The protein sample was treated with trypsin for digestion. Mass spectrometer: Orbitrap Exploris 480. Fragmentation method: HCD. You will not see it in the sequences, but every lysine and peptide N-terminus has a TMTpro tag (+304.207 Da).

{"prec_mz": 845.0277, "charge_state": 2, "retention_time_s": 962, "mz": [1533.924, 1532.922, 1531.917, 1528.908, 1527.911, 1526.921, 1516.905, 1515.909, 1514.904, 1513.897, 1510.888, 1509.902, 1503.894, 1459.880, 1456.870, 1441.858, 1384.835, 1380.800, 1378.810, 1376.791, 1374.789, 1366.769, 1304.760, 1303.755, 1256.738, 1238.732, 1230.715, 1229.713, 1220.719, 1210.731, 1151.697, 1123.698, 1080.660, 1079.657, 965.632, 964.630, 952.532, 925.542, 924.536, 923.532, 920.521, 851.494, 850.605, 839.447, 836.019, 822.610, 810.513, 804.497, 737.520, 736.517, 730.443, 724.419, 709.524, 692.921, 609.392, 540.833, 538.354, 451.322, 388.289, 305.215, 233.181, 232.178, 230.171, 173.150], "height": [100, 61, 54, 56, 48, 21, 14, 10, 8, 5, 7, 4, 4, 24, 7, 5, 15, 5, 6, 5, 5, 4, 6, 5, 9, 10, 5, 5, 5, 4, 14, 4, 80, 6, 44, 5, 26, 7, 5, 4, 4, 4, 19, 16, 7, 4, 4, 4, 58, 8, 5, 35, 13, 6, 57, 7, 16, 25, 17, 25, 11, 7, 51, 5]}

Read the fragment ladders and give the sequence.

The 2+ precursor at m/z 845.0277 corresponds to a neutral mass of 1688.041 Da.

y fragments, read from the C-terminus, starting with one water and one proton (19.018):
y1 451.322: +432.304 = K(+304.21)
y2 538.354: +87.032 = S
y3 609.392: +71.038 = A
y4 724.419: +115.027 = D
y5 839.447: +115.028 = D
y6 952.532: +113.085 = L/I
Interval from the last y ion to the full peptide (MH+): 736.52 = K(+304.21) with the terminal +304.21

b series, N-terminal end first, starting from the mass of a proton (1.007):
b1 737.520: +736.513 = K(+304.21) with the terminal +304.21
b2 850.605: +113.085 = L/I
b3 965.632: +115.027 = D
b4 1080.660: +115.028 = D
b5 1151.697: +71.037 = A
b6 1238.732: +87.035 = S
End of the b ladder to MH+ - H2O: 432.31 = K(+304.21)

Record: peptide KLDDASK, matched; mass 1688.029 Da, calculated. Telling L from I takes more than these masses.

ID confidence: 99%
Assigned peaks: 1080.660 (b4) | 737.520 (b1) | 609.392 (y3) | 965.632 (b3) | 724.419 (y4) | 952.532 (y6) | 451.322 (y1) | 305.215 (tag ion) | 850.605 (b2) | 839.447 (y5) | 538.354 (y2) | 1151.697 (b5) | 709.524 (a1) | 1238.732 (b6) | 540.833 (b4++) | 836.019 (precursor-H2O++) | 1220.719 (b6-H2O) | 1210.731 (a6) | 822.610 (a2) | 1123.698 (a5)